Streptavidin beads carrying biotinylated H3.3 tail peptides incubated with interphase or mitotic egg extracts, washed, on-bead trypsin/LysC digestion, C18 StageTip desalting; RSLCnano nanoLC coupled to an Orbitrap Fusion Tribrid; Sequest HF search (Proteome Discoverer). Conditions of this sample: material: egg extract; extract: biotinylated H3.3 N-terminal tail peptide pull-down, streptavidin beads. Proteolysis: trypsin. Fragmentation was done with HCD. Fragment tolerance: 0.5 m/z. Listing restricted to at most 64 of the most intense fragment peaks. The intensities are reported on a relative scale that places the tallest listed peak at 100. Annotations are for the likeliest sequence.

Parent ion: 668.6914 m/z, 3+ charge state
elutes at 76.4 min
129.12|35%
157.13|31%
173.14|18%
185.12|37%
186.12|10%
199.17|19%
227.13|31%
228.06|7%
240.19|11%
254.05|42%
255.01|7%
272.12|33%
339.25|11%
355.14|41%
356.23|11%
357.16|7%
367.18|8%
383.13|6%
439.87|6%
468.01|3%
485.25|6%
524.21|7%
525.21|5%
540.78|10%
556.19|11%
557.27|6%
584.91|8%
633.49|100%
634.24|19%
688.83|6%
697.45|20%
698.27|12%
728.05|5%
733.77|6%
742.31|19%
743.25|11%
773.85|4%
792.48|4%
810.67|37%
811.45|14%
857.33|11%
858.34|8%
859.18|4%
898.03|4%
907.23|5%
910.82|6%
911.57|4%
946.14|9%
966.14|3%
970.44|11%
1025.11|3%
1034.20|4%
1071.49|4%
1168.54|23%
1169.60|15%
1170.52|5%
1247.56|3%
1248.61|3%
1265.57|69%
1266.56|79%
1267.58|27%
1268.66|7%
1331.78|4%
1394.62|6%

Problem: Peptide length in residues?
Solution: It contains 17 residues.

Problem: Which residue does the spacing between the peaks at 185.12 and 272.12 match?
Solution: Spacing 87.00 -> serine (S), residue mass 87.03.

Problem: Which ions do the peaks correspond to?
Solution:
485.25: y3
556.19: y4
742.31: y5
857.33: y6
970.44: y7
1071.49: y8
1168.54: y9
584.91: y9 2+
1265.57: y10
633.49: y10 2+
697.45: y11 2+
810.67: y13 2+
540.78: y13 3+
946.14: y16 2+
185.12: b2
272.12: b3
1247.56: y10-H2O
254.05: b3-H2O
367.18: b4-H2O
157.13: a2
743.25: y5 isotope
1169.60: y9 isotope

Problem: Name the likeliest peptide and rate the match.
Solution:
  LASLPEKPPTIDWAFYR [confident, 99%]